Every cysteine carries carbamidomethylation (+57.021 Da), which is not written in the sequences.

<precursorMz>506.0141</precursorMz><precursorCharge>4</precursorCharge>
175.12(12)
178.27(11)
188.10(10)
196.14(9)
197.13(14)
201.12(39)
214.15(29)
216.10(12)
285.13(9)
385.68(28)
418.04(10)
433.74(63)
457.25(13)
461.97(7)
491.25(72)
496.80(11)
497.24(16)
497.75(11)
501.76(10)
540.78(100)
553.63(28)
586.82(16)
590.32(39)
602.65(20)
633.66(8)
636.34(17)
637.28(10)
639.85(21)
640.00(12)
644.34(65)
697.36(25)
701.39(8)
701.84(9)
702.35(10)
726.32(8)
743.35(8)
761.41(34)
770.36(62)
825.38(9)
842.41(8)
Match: NTFHKDVVVDLVCYRR
Reliability: 0.99
Mods: only the fixed ones; Chemical formula: C89H141N27O25S; Calculated mass: 2020.0313 Da; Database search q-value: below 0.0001; Observed mass: 2020.027 Da; Stretches of unproven order: L11-R15
Fragment annotation: 540.78 [y8++] | 491.25 [y7++] | 433.74 [y6++] | 590.32 [y9++] | 761.41 [y12++] | 553.63 [y13+++] | 697.36 [y11++] | 639.85 [y10++] | 602.65 [y14+++] | 636.34 [y15+++] | 175.12 [y1] | 216.10 [b2] | 188.10 [a2] | 501.76 [precursor-NH3++++] | 825.38 [b7-NH3] | 285.13 [FH internal] | 842.41 [b7] | 726.32 [b6-NH3] | 743.35 [b6]

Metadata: organism=Mus musculus. Experimental condition: material: kidney; time: adult; extract: 80S ribosome (monosome) proteins. Proteins were subjected to digestion with trypsin. The measurements used Orbitrap Fusion Lumos as the mass spectrometer and HCD for fragmentation.